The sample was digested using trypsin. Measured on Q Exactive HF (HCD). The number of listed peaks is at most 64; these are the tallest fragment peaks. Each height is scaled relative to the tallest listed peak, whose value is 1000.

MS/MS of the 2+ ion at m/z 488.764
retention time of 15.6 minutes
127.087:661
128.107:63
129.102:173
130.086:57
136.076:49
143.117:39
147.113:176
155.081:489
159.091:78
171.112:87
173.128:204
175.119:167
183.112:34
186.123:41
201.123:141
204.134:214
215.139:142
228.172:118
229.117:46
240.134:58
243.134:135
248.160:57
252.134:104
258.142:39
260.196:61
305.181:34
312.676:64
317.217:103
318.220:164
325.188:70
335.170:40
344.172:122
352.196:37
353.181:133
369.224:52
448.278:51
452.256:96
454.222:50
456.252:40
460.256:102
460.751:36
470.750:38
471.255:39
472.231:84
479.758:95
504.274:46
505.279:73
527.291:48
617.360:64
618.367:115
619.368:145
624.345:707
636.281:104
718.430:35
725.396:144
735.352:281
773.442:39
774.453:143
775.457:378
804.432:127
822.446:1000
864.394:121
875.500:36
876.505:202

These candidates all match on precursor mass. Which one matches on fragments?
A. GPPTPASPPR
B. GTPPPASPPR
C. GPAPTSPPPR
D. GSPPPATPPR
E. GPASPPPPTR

Best fit: A

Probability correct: 0.99
Peak identities: 822.446 is y_8+ | 624.345 is y_6+ | 127.087 is a_2+ | 155.081 is b_2+ | 175.119 is y_1+ | 725.396 is y_7+ | 353.181 is b_4+ | 804.432 is y_8-H2O+ | 252.134 is b_3+ | 460.256 is y_9++ | 479.758 is precursor-H2O++ | 325.188 is a_4+ | 312.676 is y_6++ | 369.224 is y_3+ | 527.291 is y_5+ | 456.252 is y_4+ | 335.170 is b_4-H2O+ | 352.196 is y_3-NH3+
Probably co-isolated: IEVSEDGTK [z=2] - 147.113 is y_1+ | 243.134 is b_2+ | 248.160 is y_2+ | 305.181 is y_3+ | 636.281 is y_6+ | 735.352 is y_7+ | 864.394 is y_8+